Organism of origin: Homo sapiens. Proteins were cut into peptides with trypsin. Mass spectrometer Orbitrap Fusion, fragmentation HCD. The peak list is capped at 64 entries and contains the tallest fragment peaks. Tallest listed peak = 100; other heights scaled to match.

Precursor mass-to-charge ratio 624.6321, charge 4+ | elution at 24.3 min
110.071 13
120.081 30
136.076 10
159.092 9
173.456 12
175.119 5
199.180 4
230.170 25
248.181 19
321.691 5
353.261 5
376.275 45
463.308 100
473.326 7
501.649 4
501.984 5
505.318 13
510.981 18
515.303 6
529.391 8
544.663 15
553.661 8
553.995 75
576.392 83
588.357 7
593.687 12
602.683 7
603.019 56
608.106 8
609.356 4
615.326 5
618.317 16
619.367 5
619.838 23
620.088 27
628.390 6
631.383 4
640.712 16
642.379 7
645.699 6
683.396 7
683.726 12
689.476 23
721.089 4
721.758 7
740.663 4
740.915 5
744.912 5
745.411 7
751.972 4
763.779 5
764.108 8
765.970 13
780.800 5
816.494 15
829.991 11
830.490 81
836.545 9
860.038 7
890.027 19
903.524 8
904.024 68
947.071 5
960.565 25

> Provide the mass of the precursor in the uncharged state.
In daltons, 2494.499, from (m/z − 1.00728) × 4.

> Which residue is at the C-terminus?
It is lysine (K).

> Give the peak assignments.
463.308 -> y2+ | 576.392 -> y3+ | 830.490 -> b8++ | 553.995 -> b8+++ | 904.024 -> b9++ | 603.019 -> b9+++ | 376.275 -> y1+ | 120.081 -> immonium F | 960.565 -> b10++ | 230.170 -> cleaved tag | 689.476 -> y4+ | 510.981 -> b7+++ | 640.712 -> b10+++ | 765.970 -> b7++ | 836.545 -> y5+ | 529.391 -> b3++ | 353.261 -> b3+++

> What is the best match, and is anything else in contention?
(tmt)-K(tmt)K(tmt)IPC(cam)SEEFLLSK(tmt)
Chance of being right: 0.99

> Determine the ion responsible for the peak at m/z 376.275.
Peak m/z 376.275 -> y1+: the last residue (K), charge 1+.

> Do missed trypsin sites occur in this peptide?
After K1 and K2; 2 in total.